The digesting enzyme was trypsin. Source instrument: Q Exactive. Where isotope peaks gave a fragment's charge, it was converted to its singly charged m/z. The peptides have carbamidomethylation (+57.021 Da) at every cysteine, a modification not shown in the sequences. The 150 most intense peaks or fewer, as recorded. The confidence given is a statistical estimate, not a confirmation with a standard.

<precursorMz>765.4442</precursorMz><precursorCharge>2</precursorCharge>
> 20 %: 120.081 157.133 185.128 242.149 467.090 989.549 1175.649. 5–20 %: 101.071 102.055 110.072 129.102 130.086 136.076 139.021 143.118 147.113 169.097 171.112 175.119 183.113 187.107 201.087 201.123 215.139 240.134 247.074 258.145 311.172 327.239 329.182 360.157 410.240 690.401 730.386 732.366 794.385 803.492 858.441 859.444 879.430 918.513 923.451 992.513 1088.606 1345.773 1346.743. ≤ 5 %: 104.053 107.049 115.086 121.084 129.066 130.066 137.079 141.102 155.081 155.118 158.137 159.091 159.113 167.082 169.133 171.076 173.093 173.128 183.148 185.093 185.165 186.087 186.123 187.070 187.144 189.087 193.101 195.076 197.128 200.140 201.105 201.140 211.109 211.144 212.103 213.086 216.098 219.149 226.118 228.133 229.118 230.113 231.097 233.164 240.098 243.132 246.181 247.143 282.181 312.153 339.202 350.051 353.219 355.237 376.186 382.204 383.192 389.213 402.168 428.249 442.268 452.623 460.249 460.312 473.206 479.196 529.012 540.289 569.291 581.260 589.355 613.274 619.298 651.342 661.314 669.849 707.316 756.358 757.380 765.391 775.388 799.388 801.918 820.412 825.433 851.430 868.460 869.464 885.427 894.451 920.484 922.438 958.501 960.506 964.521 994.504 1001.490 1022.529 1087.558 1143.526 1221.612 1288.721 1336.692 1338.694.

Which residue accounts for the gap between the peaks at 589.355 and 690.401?
The observed gap, 101.046, agrees with the residue mass of threonine (T), 101.048.

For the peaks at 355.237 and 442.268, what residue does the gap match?
Here the gap is 87.031, a match for serine (S) with its residue mass of 87.032.

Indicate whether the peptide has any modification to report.
No, none.

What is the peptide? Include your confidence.
AIGLSVADLTETLVK
Confidence in the match: 99%

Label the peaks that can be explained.
147.113 (y1) | 246.181 (y2) | 460.312 (y4) | 589.355 (y5) | 690.401 (y6) | 803.492 (y7) | 918.513 (y8) | 989.549 (y9) | 1175.649 (y11) | 185.128 (b2) | 242.149 (b3) | 355.237 (b4) | 442.268 (b5) | 129.102 (y1-H2O) | 130.086 (y1-NH3) | 157.133 (a2) | 327.239 (a4) | 240.134 (internal GLS-H2O) | 258.145 (internal GLS) | 102.055 (E immonium) | 158.137 (a2 M+1)

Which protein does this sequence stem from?
L-lactate dehydrogenase B-A chain (ldhba, Q9PVK4), residues 252 to 266.